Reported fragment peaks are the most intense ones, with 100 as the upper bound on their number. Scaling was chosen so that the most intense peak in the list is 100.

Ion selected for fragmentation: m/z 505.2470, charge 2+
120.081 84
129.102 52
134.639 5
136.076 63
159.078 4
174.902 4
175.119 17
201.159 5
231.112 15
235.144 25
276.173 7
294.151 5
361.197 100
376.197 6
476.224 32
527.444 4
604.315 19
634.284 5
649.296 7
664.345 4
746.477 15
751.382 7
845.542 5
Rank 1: (-17.03)-QFFKDWR
Match confidence: 99%
Not ruled out: none
Calculated monoisotopic mass: 1008.4818 Da | Bond coverage: 5 of 6 | Order not shown by the fragments: Q1-F2
Fragment annotation: 175.12 y1, 361.20 y2, 476.22 y3, 604.32 y4, 751.38 y5, 376.20 y5^2+, 649.30 b5, 294.15 y4-NH3^2+, 231.11 a2, 120.08 immonium F

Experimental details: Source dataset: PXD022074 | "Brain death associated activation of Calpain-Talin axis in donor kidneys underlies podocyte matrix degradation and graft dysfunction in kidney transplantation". organism=Homo sapiens. Experimental condition: run type: fraction series; material: kidney cortex biopsy, pooled; fraction: gel slice 09. Digestion protease: trypsin. Spectrometer: Q Exactive HF.